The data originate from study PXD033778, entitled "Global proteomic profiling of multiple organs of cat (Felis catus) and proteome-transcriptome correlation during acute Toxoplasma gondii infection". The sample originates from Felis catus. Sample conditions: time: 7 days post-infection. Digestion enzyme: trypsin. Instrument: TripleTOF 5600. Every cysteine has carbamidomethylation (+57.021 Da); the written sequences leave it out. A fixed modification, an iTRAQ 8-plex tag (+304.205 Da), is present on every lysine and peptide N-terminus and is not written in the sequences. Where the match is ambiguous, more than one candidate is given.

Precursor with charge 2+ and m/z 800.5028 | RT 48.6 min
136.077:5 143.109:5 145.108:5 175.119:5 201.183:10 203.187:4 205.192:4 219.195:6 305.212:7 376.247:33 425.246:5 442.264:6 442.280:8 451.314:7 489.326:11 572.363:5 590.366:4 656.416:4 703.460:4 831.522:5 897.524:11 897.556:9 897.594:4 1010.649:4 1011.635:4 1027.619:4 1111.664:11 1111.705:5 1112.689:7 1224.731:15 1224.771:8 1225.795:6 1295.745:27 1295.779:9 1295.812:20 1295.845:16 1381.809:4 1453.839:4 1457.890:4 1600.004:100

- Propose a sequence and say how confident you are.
  #1 ALTLGALTLPLGR (0.99)

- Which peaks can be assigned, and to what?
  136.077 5 ?
143.109 5 ?
145.108 5 ?
175.119 5 y(1)
201.183 10 ?
203.187 4 ?
205.192 4 ?
219.195 6 ?
305.212 7 cleaved tag
376.247 33 b(1)
425.246 5 y(4)-NH3
442.264 6 ?
442.280 8 y(4)
451.314 7 ?
489.326 11 b(2)
572.363 5 b(3)-H2O
590.366 4 ?
656.416 4 y(6)
703.460 4 b(4)
831.522 5 b(6)
897.524 11 ?
897.556 9 y(9)
897.594 4 ?
1010.649 4 y(10)
1011.635 4 ?
1027.619 4 ?
1111.664 11 y(11)
1111.705 5 ?
1112.689 7 ?
1224.731 15 ?
1224.771 8 y(12)
1225.795 6 ?
1295.745 27 ?
1295.779 9 ?
1295.812 20 ?
1295.845 16 ?
1381.809 4 ?
1453.839 4 ?
1457.890 4 ?
1600.004 100 precursor

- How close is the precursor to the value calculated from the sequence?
  theoretical_mz=800.5086; error=-7.2 ppm.